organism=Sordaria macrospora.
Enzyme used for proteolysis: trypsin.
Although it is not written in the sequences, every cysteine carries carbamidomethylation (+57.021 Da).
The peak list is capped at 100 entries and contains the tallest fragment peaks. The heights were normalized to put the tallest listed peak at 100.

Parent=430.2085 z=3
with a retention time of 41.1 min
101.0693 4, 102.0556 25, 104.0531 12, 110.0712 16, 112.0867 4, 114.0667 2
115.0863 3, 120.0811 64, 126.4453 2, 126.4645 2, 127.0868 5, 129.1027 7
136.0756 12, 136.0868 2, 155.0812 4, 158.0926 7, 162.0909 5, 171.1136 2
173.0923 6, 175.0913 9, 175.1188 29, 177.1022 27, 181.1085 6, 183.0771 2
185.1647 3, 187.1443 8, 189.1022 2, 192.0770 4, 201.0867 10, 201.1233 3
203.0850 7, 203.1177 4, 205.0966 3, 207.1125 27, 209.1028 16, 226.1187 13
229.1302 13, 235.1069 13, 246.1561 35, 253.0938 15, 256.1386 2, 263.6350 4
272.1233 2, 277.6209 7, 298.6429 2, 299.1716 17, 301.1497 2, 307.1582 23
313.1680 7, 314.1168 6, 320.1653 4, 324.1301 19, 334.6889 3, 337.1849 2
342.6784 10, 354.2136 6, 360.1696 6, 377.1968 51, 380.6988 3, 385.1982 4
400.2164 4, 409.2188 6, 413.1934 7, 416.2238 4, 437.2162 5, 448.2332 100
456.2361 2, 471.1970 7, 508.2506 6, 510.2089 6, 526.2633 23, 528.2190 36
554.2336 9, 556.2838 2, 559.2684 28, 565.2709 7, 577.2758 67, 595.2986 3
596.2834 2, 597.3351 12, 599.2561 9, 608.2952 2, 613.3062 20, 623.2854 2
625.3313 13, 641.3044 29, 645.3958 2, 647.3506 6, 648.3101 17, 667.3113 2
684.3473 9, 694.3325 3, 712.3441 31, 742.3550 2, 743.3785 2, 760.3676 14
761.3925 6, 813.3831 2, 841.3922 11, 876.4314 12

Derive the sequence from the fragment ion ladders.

The precursor sits at m/z 430.2085 with charge 3+, so the neutral mass is 1287.604 Da.

y series, reading in from the C-terminus, initial value water plus a proton (19.018):
y1 175.1188: +156.1010 = R
y2 246.1561: +71.0373 = A
y3 377.1968: +131.0407 = M
y4 448.2332: +71.0364 = A
y5 577.2758: +129.0426 = E
y6 648.3101: +71.0343 = A
y7 761.3925: +113.0824 = L/I
y8 876.4314: +115.0389 = D
How far from the last y ion to MH+? 412.18 = a gap of unknown composition

b ladder, starting at 1.007 for a proton, read from the N-terminus:
b2 205.0966: +204.0893 = perhaps F + G (order unknown)
b4 413.1934: +208.0968 = perhaps A + H (order unknown)
b5 528.2190: +115.0256 = D
b6 641.3044: +113.0854 = L/I
b7 712.3441: +71.0397 = A
b8 841.3922: +129.0481 = E

These steps get as far as <204.0893><208.0968>DLAEAMAR, leaving the gaps open. Leu and Ile weigh the same, so both are written L.

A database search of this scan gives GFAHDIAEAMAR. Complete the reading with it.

GF accounts for the 204.0893 gap (calc. 204.090).
AH accounts for the 208.0968 gap (calc. 208.096).
The whole peptide comes to 1287.603 Da, against 1287.604 measured.

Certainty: almost certain
Peaks accounted for:
- 175.12: y1
- 246.16: y2
- 377.20: y3
- 189.10: y3++
- 448.23: y4
- 577.28: y5
- 648.31: y6
- 761.39: y7
- 876.43: y8
- 205.10: b2
- 413.19: b4
- 528.22: b5
- 641.30: b6
- 712.34: b7
- 841.39: b8
- 158.09: y1-NH3
- 229.13: y2-NH3
- 360.17: y3-NH3
- 559.27: y5-H2O
- 510.21: b5-H2O
- 694.33: b7-H2O
- 177.10: a2
- 385.20: a4
- 613.31: a6
- 684.35: a7
- 173.09: int(AE-CO)
- 175.09: int(AM-CO)
- 181.11: int(AH-CO)
- 183.08: int(AE-H2O)
- 201.09: int(AE)
- 203.09: int(AM)
- 209.10: int(AH)
- 253.09: int(HD)
- 272.12: int(AEA)
- 324.13: int(AHD)
- 437.22: int(AHDI)
- 471.20: int(FAHD)
- 102.06: imm. E
- 104.05: imm. M
- 110.07: imm. H
- 112.09: imm. R-NH3
- 120.08: imm. F